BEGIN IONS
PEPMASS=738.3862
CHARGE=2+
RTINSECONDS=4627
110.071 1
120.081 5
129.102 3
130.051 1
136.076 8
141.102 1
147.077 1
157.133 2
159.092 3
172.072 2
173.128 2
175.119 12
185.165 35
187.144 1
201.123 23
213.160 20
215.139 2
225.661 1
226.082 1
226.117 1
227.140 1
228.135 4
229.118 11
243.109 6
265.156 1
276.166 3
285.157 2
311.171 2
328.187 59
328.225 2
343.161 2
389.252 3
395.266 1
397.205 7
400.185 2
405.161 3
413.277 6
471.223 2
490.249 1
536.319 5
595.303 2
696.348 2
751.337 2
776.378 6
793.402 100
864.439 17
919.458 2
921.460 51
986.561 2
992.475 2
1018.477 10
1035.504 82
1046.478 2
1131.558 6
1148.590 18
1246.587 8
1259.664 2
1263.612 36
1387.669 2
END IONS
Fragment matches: [(120.081, "immonium F"), (172.072, "internal-NG"), (175.119, "y1"), (185.165, "a2"), (187.144, "internal-LT-CO"), (201.123, "internal-LD-CO"), (213.160, "b2"), (215.139, "internal-LT"), (226.117, "internal-GAP"), (228.135, "internal-IN"), (229.118, "internal-LD"), (243.109, "internal-NGA"), (276.166, "y2"), (285.157, "internal-ING"), (328.187, "b3"), (343.161, "internal-DIN"), (389.252, "y3"), (397.205, "y6²⁺"), (400.185, "internal-DING"), (405.161, "internal-PC[+57.0215]F"), (536.319, "y4"), (595.303, "b6-NH3"), (696.348, "y5"), (776.378, "y6-NH3"), (793.402, "y6"), (864.439, "y7"), (921.460, "y8"), (1018.477, "y9-NH3"), (1035.504, "y9"), (1131.558, "y10-NH3"), (1148.590, "y10"), (1246.587, "y11-NH3"), (1263.612, "y11")]
Peptide: VLDINGAPC[+57.0215]FLTR
Probability correct: 0.99
Not ruled out: none
PTMs: carbamidomethylation on C9
Formula: C65H106N18O19S
Explained intensity: 90%
Taxon: Solanum lycopersicum
Observed mass: 1474.758 Da
Residues whose order the peaks leave open: V1-L2

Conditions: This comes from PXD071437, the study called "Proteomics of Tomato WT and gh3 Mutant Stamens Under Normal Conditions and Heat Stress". Taxonomy: Solanum lycopersicum. Sample details: strain: Micro-Tom; material: stamens from 10 mm floral buds. The digesting enzyme was trypsin. What were the spectra measured on? Q Exactive.